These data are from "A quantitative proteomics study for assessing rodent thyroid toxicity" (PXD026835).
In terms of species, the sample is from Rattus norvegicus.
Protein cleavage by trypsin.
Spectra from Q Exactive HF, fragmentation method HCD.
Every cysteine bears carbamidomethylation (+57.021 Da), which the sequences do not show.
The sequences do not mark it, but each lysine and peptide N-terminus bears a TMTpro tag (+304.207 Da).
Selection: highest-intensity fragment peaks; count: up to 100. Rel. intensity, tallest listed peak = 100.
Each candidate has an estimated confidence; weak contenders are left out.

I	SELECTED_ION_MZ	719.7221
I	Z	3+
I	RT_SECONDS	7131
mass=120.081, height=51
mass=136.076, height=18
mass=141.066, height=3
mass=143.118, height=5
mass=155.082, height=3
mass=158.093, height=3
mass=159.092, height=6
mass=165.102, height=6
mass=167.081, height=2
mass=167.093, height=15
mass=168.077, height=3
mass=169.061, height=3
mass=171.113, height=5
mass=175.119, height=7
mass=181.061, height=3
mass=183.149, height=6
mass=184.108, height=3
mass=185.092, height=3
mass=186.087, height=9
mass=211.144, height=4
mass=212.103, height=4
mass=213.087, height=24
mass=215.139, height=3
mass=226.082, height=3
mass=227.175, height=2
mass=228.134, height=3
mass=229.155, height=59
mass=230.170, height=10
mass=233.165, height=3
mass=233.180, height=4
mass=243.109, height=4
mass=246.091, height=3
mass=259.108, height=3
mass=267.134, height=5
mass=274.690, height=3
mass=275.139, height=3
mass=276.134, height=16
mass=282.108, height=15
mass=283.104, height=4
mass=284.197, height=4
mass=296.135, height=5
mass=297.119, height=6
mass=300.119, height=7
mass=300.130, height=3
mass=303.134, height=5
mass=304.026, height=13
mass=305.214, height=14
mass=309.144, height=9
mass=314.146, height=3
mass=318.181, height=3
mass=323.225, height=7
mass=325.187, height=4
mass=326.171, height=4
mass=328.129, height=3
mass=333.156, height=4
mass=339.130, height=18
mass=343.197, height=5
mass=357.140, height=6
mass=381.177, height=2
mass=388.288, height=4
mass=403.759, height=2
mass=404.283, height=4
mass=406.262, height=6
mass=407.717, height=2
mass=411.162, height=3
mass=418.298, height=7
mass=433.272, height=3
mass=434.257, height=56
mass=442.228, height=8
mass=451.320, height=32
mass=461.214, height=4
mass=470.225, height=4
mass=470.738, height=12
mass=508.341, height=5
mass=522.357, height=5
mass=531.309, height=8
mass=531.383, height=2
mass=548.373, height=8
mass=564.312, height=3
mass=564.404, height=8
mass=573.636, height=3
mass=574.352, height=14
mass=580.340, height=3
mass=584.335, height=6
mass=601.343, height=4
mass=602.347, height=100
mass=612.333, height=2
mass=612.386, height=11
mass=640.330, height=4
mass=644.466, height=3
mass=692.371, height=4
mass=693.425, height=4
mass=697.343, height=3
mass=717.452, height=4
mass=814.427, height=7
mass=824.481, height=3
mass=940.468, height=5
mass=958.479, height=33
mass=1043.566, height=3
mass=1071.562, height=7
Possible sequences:
* EPAPDSGLLGLFQGQNPL | highly likely, 90%
Elemental formula: C91[13C]7H154N22[15N]2O30 | Calculated monoisotopic mass: 2156.1438 Da | Precursor mass error: +0.3 ppm | Intensity explained: 60% | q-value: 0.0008 | Neutral mass: 2156.144 Da | Cleavage: one end was not made by the enzyme
Fragment ions: y2 (229.155); y3 (343.197); b1 (434.257); b2 (531.309); b3 (602.347); b5 (814.427); b7 (958.479); b8 (1071.562); y2-H2O (211.144); y3-H2O (325.187); y3-NH3 (326.171); b3-H2O (584.335); b7-H2O (940.468); a1 (406.262); a3 (574.352); a8 (1043.566); int GL-CO (143.118); int QG-CO (158.093); int GL (171.113); int NP-CO (184.108); int PD-CO (185.092); int QG (186.087); int NP (212.103); int PD (213.087); int LL (227.175); int QN (243.109); int FQ (276.134); int PDS-H2O (282.108); int GLL (284.197); int PDS (300.119); int GQN (300.130); int QGQ (314.146); int GLF (318.181); int FQG (333.156); int PDSG (357.140); int PAPD (381.177); int FQGQ (461.214); int PDSGL (470.225); imm. F (120.081); cleaved tag (305.214)